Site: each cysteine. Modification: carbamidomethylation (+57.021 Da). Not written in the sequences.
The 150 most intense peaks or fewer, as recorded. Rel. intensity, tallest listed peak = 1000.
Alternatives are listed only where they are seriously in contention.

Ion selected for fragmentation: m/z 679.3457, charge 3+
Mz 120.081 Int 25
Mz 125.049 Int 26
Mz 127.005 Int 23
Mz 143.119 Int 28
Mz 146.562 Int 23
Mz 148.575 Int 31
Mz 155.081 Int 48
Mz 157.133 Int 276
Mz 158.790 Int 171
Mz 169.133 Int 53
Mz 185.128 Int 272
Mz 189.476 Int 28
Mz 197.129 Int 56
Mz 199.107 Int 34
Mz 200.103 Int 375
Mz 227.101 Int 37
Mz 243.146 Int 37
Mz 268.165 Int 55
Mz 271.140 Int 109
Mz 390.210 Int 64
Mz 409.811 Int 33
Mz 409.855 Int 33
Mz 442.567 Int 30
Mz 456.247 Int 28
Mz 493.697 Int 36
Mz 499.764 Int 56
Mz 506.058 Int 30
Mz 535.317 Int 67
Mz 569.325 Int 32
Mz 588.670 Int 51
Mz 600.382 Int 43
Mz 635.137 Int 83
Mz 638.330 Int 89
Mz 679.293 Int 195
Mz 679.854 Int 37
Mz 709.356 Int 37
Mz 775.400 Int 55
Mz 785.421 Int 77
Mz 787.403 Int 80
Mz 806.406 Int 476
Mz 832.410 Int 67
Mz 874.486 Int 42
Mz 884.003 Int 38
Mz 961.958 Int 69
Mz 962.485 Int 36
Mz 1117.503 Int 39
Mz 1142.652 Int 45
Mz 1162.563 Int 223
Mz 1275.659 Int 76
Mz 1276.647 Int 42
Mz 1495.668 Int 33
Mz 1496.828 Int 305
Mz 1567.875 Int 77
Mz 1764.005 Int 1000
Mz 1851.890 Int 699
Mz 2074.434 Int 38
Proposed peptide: LASTN[Deamidated]SSVLGADLPSSMKEK
Reliability: 0.70
Measured neutral mass: 2035.015 Da
Matched peaks:
1851.890	y18
806.406	y7
157.133	a2
185.128	b2
1162.563	y11
638.330	y12++
1275.659	y12
961.958	y19++
832.410	y16++
709.356	y6

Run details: Sample: Homo sapiens. Sample details: strain: HCT116; material: cells; treatment: DSP crosslinking; extract: immunoprecipitation, on-bead tryptic digest. The sample was digested using trypsin. Mass spectrometer: Q Exactive Plus. Multiply charged fragments may be listed at their singly charged m/z, since the data were charge-deconvoluted.